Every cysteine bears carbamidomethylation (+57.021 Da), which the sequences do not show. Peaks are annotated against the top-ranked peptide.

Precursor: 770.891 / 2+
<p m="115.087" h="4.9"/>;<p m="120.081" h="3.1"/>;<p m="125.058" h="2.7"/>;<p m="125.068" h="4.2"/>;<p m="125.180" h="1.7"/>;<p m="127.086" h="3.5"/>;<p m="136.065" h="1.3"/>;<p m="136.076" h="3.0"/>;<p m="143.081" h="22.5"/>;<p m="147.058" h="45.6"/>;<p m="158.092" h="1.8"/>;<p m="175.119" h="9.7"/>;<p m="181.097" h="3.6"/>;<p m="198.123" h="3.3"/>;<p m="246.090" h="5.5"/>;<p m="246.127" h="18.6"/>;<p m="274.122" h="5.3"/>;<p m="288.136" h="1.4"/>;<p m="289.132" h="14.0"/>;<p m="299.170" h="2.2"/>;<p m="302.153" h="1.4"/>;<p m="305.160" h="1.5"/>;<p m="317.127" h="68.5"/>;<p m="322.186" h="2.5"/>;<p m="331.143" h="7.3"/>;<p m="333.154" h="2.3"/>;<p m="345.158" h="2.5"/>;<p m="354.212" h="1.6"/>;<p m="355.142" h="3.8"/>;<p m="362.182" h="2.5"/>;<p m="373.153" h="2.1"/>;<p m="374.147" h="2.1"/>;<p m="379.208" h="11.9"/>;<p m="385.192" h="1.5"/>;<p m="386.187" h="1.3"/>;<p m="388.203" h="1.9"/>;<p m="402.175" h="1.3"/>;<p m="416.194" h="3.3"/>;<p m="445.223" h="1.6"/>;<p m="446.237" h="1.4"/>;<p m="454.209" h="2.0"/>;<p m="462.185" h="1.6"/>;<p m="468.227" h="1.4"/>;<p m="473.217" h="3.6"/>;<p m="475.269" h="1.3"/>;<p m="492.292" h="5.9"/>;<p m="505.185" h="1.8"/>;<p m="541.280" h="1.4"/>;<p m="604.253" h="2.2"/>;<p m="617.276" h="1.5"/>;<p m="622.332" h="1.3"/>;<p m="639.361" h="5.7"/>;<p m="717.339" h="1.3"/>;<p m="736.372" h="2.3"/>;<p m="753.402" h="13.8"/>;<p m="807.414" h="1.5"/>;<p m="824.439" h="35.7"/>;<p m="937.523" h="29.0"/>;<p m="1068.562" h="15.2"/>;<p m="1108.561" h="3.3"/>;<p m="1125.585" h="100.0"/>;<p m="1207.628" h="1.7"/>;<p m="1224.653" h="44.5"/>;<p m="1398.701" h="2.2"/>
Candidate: no peptide assigned
Precursor neutral mass: 1539.767 Da

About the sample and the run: The sample material stems from Homo sapiens. Sample conditions: material: urine; time: within 72 hours of birth; extract: MStern Blotting tryptic digest. Enzymatic digestion was performed using trypsin. Instrument used: Q Exactive. Fragmentation used: HCD.